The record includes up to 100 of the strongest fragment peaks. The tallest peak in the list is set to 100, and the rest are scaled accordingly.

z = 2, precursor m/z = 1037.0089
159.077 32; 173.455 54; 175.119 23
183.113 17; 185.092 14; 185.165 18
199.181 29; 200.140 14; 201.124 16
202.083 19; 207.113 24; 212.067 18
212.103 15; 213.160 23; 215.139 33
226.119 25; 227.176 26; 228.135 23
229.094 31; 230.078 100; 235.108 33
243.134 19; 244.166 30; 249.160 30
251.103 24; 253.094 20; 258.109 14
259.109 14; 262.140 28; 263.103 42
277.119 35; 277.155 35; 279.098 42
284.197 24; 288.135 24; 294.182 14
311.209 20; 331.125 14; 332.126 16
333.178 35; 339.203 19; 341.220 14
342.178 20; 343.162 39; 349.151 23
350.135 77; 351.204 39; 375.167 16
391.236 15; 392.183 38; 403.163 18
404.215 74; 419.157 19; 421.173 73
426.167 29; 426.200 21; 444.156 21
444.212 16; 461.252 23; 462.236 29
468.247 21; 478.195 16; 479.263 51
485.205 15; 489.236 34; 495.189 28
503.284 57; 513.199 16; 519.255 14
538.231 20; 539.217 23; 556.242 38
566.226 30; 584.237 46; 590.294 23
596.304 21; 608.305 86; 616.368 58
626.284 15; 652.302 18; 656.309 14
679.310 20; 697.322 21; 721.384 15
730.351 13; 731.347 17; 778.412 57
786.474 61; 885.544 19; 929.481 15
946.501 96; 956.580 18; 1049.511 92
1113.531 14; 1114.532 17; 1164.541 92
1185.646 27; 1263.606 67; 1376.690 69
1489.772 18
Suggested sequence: ASFDYILVDCPAGIEQGFK (confidence 99%)
Modifications: none
Chemical formula: C95H141N21O29S
Theoretical neutral mass: 2071.9925 Da
Intensity explained: 45%
Bonds covered: 14 of 18
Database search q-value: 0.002
From protein: Septum site-determining protein MinD (minD, D5RC51)
Position in protein: 112-130
Taxon: Fusobacterium nucleatum
Fragment annotation: b2 159.077, internal PAG 226.119, y2-NH3 277.155, b3-H2O 288.135, y2 294.182, internal SFD-H2O 332.126, internal PAGI 339.203, internal SFD 350.135, y3 351.204, internal DYI 392.183, b4-H2O 403.163, b4 421.173, internal FDY 426.167, y4-H2O 461.252, y4-NH3 462.236, internal PAGIE 468.247, y4 479.263, internal SFDY 513.199, a5 556.242, b5-H2O 566.226, b5 584.237, y5-H2O 590.294, internal PAGIEQ 596.304, y5 608.305, b6-H2O 679.310, b6 697.322, y6 721.384, y7 778.412, y9-NH3 929.481, y9 946.501, y10 1049.511, y11 1164.541, y12 1263.606, y13 1376.690, y14 1489.772

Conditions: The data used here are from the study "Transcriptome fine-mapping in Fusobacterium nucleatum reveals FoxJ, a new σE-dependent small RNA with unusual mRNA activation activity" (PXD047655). Taxon: Fusobacterium nucleatum subsp. nucleatum ATCC 23726. Digestion enzyme: trypsin. Mass spectrometer: Orbitrap Fusion. Fragmentation method: HCD.